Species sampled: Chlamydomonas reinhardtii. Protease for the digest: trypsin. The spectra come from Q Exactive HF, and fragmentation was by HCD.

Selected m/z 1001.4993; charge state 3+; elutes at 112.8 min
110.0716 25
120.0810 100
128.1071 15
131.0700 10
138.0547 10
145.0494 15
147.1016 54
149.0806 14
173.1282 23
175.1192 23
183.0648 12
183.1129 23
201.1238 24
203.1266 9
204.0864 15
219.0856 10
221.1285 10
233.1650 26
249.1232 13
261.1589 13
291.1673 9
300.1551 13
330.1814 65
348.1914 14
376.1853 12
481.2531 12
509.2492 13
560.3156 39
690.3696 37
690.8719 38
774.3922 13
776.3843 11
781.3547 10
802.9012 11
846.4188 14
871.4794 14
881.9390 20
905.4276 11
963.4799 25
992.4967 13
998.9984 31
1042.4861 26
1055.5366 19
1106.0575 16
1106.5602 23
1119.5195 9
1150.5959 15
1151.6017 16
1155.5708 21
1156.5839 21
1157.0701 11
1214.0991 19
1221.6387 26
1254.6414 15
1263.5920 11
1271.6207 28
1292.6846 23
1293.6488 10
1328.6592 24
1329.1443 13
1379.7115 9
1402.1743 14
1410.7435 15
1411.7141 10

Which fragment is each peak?
y1 +R (175.12), y5 (560.32), y7 +TD (776.38), y8 +E (905.43), y9 +H (1042.49), y10 +L (1155.57), y11 +V (1254.64), y13 +GV (1410.74), y14²⁺ +H (774.39), y15²⁺ +G (802.90), y16²⁺ +S (846.42), y17²⁺ +A (881.94), y18²⁺ +Y (963.48), y19²⁺ +A (999.00), y20²⁺ +L (1055.54), y21²⁺ +T (1106.06), y22²⁺ +T (1156.58), y23²⁺ +D (1214.10), y24²⁺ +D (1271.62), b2 +VT (201.12), b3 +F (348.19), b2-H2O (183.11), b3-H2O (330.18), b12-H2O (1293.65), a2 (173.13), internal TF-CO (221.13), internal FL-CO (233.17), internal TF (249.12), internal FL (261.16), internal FLD (376.19), immonium H (110.07), immonium F (120.08), y21²⁺+i (1106.56)

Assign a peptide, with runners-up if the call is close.
VTFLDDTTLAYASGHGVVLHETDSGLQR
Estimated confidence: almost certain

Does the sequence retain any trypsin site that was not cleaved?
No missed cleavages.